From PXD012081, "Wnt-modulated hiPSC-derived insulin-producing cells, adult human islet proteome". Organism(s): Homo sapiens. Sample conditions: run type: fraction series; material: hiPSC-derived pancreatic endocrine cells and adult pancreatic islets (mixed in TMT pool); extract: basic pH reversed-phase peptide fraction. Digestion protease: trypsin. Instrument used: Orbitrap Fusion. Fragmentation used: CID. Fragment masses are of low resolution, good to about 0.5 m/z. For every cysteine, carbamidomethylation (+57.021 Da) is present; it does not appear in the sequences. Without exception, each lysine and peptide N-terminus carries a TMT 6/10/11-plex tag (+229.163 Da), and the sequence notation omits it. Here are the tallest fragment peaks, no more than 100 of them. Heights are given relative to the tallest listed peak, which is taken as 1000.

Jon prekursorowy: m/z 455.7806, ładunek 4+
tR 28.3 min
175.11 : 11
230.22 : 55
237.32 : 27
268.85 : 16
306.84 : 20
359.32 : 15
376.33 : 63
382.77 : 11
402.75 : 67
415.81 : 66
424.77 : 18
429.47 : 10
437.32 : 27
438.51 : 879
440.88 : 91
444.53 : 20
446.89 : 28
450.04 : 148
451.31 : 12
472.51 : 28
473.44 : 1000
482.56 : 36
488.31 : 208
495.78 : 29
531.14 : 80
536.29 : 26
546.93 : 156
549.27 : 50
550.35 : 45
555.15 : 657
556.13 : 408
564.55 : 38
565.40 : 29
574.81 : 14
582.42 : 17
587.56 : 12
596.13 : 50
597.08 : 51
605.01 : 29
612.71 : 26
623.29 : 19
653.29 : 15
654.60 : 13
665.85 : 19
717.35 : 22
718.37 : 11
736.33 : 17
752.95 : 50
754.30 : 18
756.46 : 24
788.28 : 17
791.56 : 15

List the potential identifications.
ENKDFVRPK (very high)

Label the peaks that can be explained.
376.33 y1, 438.51 y5++, 488.31 y8+++, 415.81 b3++, 546.93 b5++, 450.04 y7+++ or b7+++, 473.44 y2 or b2

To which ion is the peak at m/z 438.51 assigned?
That's y5++ at m/z 438.51, in other words the last 5 residues (FVRPK), charge 2+.

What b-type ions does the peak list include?
b3 and b5.

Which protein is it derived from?
Neuronal migration protein doublecortin (DCX, O43602), residues 172 to 180.